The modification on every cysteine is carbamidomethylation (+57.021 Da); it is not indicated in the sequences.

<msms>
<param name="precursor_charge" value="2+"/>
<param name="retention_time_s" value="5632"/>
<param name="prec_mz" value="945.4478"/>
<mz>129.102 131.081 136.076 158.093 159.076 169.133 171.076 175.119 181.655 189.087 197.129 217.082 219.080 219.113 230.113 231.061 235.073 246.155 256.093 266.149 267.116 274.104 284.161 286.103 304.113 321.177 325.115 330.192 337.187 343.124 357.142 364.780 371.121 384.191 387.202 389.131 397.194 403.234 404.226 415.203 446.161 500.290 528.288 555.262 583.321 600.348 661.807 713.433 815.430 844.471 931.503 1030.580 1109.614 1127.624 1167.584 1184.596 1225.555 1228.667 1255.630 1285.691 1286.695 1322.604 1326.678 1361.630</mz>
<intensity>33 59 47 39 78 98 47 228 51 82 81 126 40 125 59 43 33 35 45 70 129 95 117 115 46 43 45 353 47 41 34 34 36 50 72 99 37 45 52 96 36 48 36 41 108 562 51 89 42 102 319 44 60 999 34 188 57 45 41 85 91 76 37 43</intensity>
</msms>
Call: SESADDGTPVSMIPVSAAR
ID confidence: 99%
Runners-up: n/a
Mods: none; Formula: C77H128N22O31S; Theoretical neutral mass: 1888.8837 Da; Share of listed intensity explained: 70%; Cleavages seen: 13 of 18; Source protein: ESX-1 secretion-associated protein EspK (espK, P9WJC1); Neutral mass: 1888.881 Da
Identified fragments: 131.081 internal SA-CO; 158.093 y1-NH3; 159.076 internal SA; 169.133 internal PV-CO; 175.119 y1; 189.087 a2; 197.129 internal PV; 217.082 b2; 219.080 internal SM; 230.113 internal SAA; 231.061 internal DD; 246.155 y2; 256.093 internal SAD-H2O; 266.149 internal PVS-H2O; 274.104 internal SAD; 284.161 internal PVS; 286.103 b3-H2O; 304.113 b3; 357.142 b4-H2O; 387.202 y4-NH3; 389.131 internal SADD; 404.226 y4; 415.203 internal PVSM; 528.288 internal PVSMI; 583.321 y6-NH3; 600.348 y6; 713.433 y7; 844.471 y8; 931.503 y9; 1030.580 y10; 1109.614 y11-H2O; 1127.624 y11; 1228.667 y12; 1285.691 y13; 1286.695 y13 isotope

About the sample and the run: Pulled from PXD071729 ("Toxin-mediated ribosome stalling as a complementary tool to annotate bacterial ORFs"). The sample under study is from Mycobacterium tuberculosis H37Rv. The proteins underwent trypsin digestion. The experiment used Orbitrap Eclipse as its mass spectrometer.